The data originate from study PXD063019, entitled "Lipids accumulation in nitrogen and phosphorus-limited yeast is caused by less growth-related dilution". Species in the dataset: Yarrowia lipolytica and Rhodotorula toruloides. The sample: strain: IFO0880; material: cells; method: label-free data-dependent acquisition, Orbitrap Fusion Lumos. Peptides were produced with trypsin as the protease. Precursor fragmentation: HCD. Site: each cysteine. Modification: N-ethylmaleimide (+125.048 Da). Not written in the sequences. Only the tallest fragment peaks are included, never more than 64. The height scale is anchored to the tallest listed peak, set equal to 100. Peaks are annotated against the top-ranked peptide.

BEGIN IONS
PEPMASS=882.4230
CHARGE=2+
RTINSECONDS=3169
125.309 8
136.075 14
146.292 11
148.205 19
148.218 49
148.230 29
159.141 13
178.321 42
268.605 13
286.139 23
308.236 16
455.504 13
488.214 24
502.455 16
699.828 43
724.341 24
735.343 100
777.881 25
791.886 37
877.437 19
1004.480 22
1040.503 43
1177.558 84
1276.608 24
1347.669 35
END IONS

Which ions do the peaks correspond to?
y7 877.437
y8 1040.503
y9 1177.558
y11 1347.669
b3 286.139
b5 488.214
b7 724.341
b12^2 699.828
b13^2 735.343
b14^2 791.886
immonium Y 136.075

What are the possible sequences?
1. GEVMAVHYRPEEAIY (99%)

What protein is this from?
Arp2/3 complex 34 kDa subunit (Rt10032_c14g5192, A0A511KMP8, Rhodotorula toruloides), residues 149 to 163 (other genes whose proteins hold it: 2).